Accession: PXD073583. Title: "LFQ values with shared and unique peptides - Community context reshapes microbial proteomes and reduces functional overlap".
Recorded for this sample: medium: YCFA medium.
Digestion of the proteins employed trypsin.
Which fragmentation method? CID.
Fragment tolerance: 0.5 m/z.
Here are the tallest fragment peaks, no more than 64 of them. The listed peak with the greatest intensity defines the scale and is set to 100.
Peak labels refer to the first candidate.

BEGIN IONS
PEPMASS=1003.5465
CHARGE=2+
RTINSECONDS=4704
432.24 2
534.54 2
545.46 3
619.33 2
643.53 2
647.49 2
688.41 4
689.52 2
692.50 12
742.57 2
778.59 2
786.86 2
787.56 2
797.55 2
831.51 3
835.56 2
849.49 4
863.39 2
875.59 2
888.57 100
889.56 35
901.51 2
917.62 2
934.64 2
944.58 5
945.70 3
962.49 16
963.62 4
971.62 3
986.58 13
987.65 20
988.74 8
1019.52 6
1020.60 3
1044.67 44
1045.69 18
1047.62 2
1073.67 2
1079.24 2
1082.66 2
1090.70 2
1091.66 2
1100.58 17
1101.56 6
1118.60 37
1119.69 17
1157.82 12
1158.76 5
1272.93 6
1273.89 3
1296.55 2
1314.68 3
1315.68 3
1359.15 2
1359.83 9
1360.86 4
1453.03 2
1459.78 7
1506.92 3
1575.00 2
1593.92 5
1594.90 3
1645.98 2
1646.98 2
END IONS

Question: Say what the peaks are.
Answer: 432.24 = y4, 545.46 = y5, 692.50 = y6, 888.57 = y8, 987.65 = y9, 1044.67 = y10, 1157.82 = y11, 1359.83 = y13, 1506.92 = y14, 1593.92 = y15, 849.49 = b8, 962.49 = b9, 1019.52 = b10, 1118.60 = b11, 1314.68 = b13, 1575.00 = b15, 1645.98 = b16, 831.51 = b8-H2O, 944.58 = b9-H2O, 1100.58 = b11-H2O, 1090.70 = a11, 889.56 = y8 M+1, 945.70 = b9-H2O M+1, 963.62 = b9 M+1, 988.74 = y9 M+1, 1020.60 = b10 M+1, 1045.69 = y10 M+1, 1101.56 = b11-H2O M+1, 1119.69 = b11 M+1, 1158.76 = y11 M+1, 1315.68 = b13 M+1, 1360.86 = y13 M+1, 1594.90 = y15 M+1, 1646.98 = b16 M+1

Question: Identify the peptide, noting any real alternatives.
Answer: {"VLAESFSDLGVPVFLADVK": 0.99}

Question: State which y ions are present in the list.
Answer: y4, y5, y6, y8, y9, y10, y11, y13, y14 and y15.

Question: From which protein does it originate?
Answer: Helicase HerA-like C-terminal domain-containing protein (SAMN02745229_01983, A0A1M5Z3N8, Butyrivibrio fibrisolvens), residues 45 to 63.

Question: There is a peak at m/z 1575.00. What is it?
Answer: m/z 1575.00 is identified as b15, representing the first 15 residues (VLAESFSDLGVPVFL), charge 1+.

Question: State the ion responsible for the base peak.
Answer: The peak at m/z 888.57 is y8: the last 8 residues (PVFLADVK), charge 1+.